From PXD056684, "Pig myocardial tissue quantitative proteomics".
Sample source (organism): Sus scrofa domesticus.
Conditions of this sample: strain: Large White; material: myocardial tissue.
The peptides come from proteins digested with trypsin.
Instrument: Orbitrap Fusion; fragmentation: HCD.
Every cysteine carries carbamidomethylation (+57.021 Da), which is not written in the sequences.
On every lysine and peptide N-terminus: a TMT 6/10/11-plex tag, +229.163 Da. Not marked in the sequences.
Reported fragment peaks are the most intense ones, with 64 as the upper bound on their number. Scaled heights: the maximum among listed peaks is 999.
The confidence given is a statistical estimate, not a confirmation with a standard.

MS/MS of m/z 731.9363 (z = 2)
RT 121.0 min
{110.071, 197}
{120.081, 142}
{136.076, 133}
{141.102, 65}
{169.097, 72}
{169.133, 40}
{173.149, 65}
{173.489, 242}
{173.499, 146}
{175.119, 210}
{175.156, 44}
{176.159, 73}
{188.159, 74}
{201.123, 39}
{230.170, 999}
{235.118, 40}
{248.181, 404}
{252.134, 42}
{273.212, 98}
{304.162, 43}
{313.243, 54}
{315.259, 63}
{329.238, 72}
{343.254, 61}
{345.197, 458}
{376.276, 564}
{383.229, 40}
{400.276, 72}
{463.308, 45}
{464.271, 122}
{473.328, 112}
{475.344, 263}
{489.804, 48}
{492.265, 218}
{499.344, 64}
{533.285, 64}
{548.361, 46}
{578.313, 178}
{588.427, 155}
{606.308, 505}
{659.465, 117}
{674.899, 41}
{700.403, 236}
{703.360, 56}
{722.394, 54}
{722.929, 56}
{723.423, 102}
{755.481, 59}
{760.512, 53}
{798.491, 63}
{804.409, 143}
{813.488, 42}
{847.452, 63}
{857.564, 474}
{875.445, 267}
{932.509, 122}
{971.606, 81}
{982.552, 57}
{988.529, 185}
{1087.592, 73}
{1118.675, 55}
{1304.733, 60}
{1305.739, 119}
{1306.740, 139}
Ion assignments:
230.170: intact tag
376.276: y1
606.308: b3
857.564: y6
345.197: b1
875.445: b6
475.344: y2
492.265: b2
988.529: b7
578.313: a3
588.427: y3
804.409: b5
120.081: immonium F
464.271: a2
659.465: y4
723.423: parent-NH3(2+)
971.606: y7
1087.592: b8
847.452: a6
722.929: parent-H2O(2+)
703.360: b4
1118.675: y8
760.512: y5
383.229: internal PTAI
Sequence: DFNPTAIVK
Probability: 99%
PTMs: only the fixed ones
Formula: C62[13C]8H113N13[15N]2O18
Monoisotopic mass: 1461.8597 Da
Intensity explained: 59%
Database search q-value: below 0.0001
Observed mass: 1461.858 Da